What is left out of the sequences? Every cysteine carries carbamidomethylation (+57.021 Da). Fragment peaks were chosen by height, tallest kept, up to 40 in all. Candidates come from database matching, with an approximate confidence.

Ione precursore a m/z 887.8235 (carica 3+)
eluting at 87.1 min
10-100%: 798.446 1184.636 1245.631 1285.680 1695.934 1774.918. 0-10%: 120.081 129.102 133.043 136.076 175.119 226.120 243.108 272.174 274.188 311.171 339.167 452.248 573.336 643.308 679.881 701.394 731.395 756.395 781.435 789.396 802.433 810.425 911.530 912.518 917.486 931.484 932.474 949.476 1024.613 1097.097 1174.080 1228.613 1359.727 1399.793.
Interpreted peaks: 175.119 is y1, 272.174 is y2, 573.336 is y5, 701.394 is y6, 798.446 is y7, 911.530 is y8, 1024.613 is y9, 1184.636 is y10, 1695.934 is y15, 1097.097 is y19^2+, 243.108 is b3, 339.167 is b4-17, 452.248 is b5-17, 679.881 is b13-18^2+, 810.425 is b15-18^2+, 226.120 is int. PQ, 120.081 is imm(F), 133.043 is imm(C(cam))
Peptide matches:
1) QGGLLVNFHPSILTCLLPQLTSPR - almost certain
PTMs: only the fixed ones
Chemical formula: C120H197N33O33S
Calculated mass: 2660.4472 Da
Mass error: +0.5 ppm
Matched intensity: 60%
Cleavages seen: 11 of 23
From protein: Cullin-associated NEDD8-dissociated protein 1 (CAND1, Q86VP6)
Protein's organism: Homo sapiens
Order not shown by the fragments: Q1-G3, V6-H9, P10-T14, L20-S22

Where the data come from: This sample is of Homo sapiens origin. Experimental condition: material: laser-microdissected glomeruli (FFPE kidney biopsy). The proteins were cleaved with trypsin.